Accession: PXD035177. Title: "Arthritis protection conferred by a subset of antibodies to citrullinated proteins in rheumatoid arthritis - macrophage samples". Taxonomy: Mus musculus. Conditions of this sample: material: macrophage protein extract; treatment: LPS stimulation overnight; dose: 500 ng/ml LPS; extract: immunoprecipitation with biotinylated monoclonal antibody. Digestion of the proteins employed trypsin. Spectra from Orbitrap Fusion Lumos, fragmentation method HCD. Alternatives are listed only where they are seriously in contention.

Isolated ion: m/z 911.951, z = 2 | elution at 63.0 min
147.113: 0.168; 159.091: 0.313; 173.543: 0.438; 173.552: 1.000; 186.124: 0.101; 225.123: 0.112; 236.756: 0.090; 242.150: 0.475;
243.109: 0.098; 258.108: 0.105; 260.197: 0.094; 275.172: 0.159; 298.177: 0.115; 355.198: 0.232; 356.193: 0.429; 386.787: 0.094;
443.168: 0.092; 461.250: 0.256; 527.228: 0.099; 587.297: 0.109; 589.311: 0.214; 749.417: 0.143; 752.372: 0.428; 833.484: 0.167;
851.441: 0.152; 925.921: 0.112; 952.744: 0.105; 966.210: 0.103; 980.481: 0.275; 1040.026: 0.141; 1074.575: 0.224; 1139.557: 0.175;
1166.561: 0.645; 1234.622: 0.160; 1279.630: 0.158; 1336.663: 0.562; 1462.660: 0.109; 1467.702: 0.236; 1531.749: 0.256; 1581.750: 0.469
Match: IQNMGLWEVYQWQK [very strong]
Modifications: none | Calculated mass: 1821.8872 Da | Explained intensity: 54% | Bond coverage: 11 of 13 | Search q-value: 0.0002 | Protein match: Protein mono-ADP-ribosyltransferase PARP12 (Parp12, Q8BZ20) | Protein positions: 542-555 | Observed mass: 1821.887 Da | Order taken from the database: I1-Q2, G5-L6
Peak assignments: 147.113 is y1; 159.091 is W immonium; 225.123 is b2-NH3; 242.150 is b2; 243.109 is internal QN; 275.172 is y2; 356.193 is b3; 461.250 is y3; 527.228 is b5-NH3; 589.311 is y4; 752.372 is y5; 851.441 is y6; 980.481 is y7; 1166.561 is y8; 1336.663 is y10; 1467.702 is y11; 1581.750 is y12